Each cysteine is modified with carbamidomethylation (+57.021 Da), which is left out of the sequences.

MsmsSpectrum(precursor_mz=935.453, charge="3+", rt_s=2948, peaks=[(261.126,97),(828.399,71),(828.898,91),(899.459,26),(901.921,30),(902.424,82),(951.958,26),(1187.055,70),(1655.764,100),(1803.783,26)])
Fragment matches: y7 = 899.459, y14 = 1655.764, y14²⁺ = 828.399, y15²⁺ = 901.921, b2 = 261.126, y14²⁺ M+1 = 828.898
What it could be: {"LM[+15.9949]TAGEGGAVVFPDGETEKYETAFLR": 0.60}

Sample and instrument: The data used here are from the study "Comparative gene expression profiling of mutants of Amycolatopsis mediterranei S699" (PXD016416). Sampled organism(s): Amycolatopsis mediterranei S699. The sample: material: cells. For digestion, trypsin was used. Measured on Q Exactive.